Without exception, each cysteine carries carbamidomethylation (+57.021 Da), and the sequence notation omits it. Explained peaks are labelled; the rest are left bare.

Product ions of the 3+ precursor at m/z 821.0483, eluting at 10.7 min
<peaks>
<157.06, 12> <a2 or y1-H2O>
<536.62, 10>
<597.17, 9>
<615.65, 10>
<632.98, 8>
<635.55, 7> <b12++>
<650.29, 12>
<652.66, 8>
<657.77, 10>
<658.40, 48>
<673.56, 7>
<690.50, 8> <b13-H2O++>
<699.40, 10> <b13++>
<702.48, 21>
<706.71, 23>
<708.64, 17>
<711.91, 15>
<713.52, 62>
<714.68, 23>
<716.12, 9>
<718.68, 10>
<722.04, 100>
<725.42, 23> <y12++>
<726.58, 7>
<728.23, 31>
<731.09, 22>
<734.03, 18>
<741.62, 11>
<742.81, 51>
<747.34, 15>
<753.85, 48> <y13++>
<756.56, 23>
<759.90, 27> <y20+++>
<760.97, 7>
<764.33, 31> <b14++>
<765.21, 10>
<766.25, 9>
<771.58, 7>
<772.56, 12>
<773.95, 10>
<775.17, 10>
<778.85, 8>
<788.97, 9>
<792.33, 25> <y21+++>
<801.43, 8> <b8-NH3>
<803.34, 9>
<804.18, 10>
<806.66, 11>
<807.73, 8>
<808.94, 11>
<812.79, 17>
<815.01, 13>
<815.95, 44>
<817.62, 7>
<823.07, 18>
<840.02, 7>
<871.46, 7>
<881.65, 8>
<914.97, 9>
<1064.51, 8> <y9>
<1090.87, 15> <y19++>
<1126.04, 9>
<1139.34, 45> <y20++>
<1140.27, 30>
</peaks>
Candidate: SPPSHQSPHGEKKEQEGSACQR (90%)
Modified residues: only the fixed ones | Precursor mass error: +1.2 ppm | Bond coverage: 8 of 21 | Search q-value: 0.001 | Species: Toxoplasma gondii

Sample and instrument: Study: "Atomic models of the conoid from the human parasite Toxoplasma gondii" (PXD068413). Organism: Toxoplasma gondii. The enzyme used for digestion was trypsin. Spectra from Orbitrap Eclipse. Fragments were measured at unit resolution, so match them within 0.5 m/z.